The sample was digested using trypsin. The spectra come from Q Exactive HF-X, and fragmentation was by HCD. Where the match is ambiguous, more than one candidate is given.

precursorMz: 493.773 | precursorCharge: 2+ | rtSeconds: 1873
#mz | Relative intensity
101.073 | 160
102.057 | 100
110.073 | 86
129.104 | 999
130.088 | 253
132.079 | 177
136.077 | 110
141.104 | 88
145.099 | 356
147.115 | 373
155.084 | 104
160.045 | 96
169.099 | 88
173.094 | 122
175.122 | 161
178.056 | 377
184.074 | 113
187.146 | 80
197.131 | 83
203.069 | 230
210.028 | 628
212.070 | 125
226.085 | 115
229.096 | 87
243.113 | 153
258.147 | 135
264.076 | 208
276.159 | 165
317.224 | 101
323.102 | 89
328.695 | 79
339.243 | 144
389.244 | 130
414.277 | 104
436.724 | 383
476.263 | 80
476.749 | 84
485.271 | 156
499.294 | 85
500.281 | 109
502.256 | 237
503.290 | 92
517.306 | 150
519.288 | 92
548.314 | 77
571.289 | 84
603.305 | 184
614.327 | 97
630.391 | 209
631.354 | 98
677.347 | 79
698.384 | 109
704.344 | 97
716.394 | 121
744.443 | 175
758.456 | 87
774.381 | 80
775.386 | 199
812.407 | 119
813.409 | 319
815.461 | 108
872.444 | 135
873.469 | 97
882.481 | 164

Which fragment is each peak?
147.115 y1, 276.159 y2, 389.244 y3, 517.306 y4, 630.391 y5, 758.456 y6, 229.096 b2, 129.104 y1-H2O, 130.088 y1-NH3, 258.147 y2-H2O, 499.294 y4-H2O, 500.281 y4-NH3, 212.070 b2-NH3, 101.073 imm(Q), 102.057 imm(E)

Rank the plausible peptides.
NNQIQLEK (99%)